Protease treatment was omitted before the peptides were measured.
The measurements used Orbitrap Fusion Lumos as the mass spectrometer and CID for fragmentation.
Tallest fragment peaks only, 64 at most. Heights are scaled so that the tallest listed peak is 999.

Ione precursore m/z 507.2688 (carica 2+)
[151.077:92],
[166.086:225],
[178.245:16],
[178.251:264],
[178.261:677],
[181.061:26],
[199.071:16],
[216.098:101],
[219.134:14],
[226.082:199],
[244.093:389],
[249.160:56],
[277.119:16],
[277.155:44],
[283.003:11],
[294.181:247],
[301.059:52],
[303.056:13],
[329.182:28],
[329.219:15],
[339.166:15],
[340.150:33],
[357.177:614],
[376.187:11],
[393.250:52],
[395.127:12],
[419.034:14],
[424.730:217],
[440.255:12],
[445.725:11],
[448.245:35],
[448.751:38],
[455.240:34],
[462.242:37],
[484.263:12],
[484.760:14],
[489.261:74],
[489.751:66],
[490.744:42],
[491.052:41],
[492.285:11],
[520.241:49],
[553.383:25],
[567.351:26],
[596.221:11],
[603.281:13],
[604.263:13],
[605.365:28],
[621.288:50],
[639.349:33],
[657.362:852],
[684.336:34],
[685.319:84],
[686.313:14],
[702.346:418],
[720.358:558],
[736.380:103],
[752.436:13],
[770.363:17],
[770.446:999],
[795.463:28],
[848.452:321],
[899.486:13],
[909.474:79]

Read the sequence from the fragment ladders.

Since the precursor at m/z 507.2688 has charge 2+, its neutral mass is 1012.523 Da.

y ions in order from the C-terminus, measured from water plus a proton (19.018):
y1 166.086: +147.068 = F
y2 294.181: +128.095 = K
y3 393.250: +99.069 = V
y5 657.362: +264.112 = maybe T + Y; order not shown
y6 770.446: +113.084 = L/I
y7 899.486: +129.040 = E
How far from the last y ion to MH+? 114.04 = N

b ladder (N-terminus first), start = proton (1.007):
b2 244.093: +243.086 = maybe D + Q, or E + N, or G + W; order not shown
b3 357.177: +113.084 = L/I
b4 520.241: +163.064 = Y
b5 621.288: +101.047 = T
b6 720.358: +99.070 = V
b7 848.452: +128.094 = K
Final b -> MH+ less water: 147.07 = F

matched_peptide = NEIYTVKF; calculated_mass = 1012.523 Da. The steps do not tell L from I, so the letters chosen there are not shown by the ladders.

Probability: 0.99
Fragment matches:
166.09 → y1
216.10 → a2
226.08 → b2-H2O
244.09 → b2
277.16 → y2-NH3
294.18 → y2
329.18 → y5²⁺
329.22 → TVK internal
339.17 → b3-H2O
340.15 → b3-NH3
357.18 → b3
393.25 → y3
424.73 → b7²⁺
492.29 → YTVK internal
520.24 → b4
603.28 → b5-H2O
604.26 → b5-NH3
621.29 → b5
639.35 → y5-H2O
657.36 → y5
702.35 → b6-H2O
720.36 → b6
752.44 → y6-H2O
770.45 → y6
848.45 → b7
899.49 → y7